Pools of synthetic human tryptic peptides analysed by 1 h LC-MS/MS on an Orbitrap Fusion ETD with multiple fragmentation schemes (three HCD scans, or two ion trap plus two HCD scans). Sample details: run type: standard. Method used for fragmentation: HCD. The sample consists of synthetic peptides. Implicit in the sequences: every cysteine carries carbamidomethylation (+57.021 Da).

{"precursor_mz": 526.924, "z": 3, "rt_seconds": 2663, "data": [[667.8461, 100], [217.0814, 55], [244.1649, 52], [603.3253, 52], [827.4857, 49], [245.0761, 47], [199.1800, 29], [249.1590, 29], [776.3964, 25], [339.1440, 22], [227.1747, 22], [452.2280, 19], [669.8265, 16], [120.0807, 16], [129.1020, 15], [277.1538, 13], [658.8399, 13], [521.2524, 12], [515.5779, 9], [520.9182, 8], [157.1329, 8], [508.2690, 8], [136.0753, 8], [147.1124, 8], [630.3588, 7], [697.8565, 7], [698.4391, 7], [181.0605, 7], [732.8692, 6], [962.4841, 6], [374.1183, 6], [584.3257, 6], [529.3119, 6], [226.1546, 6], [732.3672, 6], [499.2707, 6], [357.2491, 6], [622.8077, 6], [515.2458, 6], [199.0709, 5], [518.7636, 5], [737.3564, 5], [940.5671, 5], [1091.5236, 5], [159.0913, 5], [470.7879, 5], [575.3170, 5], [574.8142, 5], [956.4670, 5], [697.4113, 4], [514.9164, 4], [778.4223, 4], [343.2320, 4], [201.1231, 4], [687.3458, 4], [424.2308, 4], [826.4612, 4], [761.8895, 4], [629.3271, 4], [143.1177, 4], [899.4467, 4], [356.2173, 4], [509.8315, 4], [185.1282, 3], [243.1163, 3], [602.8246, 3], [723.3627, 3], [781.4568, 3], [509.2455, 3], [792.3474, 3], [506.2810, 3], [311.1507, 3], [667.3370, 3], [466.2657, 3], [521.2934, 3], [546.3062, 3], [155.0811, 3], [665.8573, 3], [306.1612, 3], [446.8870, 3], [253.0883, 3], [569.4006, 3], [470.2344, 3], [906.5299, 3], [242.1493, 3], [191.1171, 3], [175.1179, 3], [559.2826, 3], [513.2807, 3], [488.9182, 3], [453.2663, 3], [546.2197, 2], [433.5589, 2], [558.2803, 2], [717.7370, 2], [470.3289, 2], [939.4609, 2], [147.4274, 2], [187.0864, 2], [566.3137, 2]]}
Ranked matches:
  DEEGGWKFTWVPK: 99%
Molecular formula: C75H103N17O21 | Calculated monoisotopic mass: 1577.7514 Da | Share of listed intensity explained: 47% | Backbone bonds with an ion: 11 of 12 | Observed mass: 1577.750 Da | Order not fixed by the main ion series: K7-F8
Assignments: 120.0807 immonium F; 129.1020 y1-H2O; 147.1124 y1; 159.0913 immonium W; 217.0814 a2; 226.1546 y2-H2O; 244.1649 y2; 245.0761 b2; 343.2320 y3; 374.1183 b3; 453.2663 y7(2+); 520.9182 precursor-H2O(3+); 521.2524 precursor-NH3(3+); 529.3119 y4; 546.3062 y8(2+); 574.8142 y9(2+); 575.3170 y9(2+) M+1; 603.3253 y10(2+); 630.3588 y5; 658.8399 y11-H2O(2+); 667.8461 y11(2+); 723.3627 y12-H2O(2+); 732.3672 y12(2+); 732.8692 y12(2+) M+1